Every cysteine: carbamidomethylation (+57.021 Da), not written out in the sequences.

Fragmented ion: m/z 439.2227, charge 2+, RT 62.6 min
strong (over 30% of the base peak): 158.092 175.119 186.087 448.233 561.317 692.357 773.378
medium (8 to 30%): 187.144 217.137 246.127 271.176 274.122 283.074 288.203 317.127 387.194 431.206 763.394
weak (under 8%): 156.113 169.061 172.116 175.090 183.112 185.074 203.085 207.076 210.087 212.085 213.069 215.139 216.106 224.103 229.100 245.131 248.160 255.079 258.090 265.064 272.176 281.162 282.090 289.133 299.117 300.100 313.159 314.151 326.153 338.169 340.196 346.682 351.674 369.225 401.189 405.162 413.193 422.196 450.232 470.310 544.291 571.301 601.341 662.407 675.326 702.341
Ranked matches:
#1 NAMICIR (firm, 99%)
Mods: only the fixed ones
Chemical formula: C35H64N12O10S2
Calculated mass: 876.4310 Da
Share of listed intensity explained: 77%
Protein match: Formate--tetrahydrofolate ligase (fhs1, Q5LNV0)
Residues: 90-96
Taxon: Ruegeria pomeroyi
Peak assignments: 175.12 y1 +R; 288.20 y2 +I; 448.23 y3 +C; 561.32 y4 +I; 281.16 y4 2+; 692.36 y5 +M; 346.68 y5 2+; 763.39 y6 +A; 186.09 b2 +NA; 317.13 b3 +M; 271.18 y2-NH3; 431.21 y3-NH3; 544.29 y4-NH3; 675.33 y5-NH3; 338.17 y5-NH3 2+; 169.06 b2-NH3; 299.12 b3-H2O; 300.10 b3-NH3; 158.09 a2; 289.13 a3; 175.09 internal AM-CO; 203.09 internal AM; 217.14 internal MI-CO; 245.13 internal MI; 246.13 internal IC-CO; 274.12 internal IC; 405.16 internal MIC

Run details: Species listed for the study: Alteromonas macleodii and Ruegeria pomeroyi DSS-3. Experimental condition: strain: DSS-3; material: cells; medium: acetate. Digestion protease: trypsin. Spectra from Orbitrap Fusion.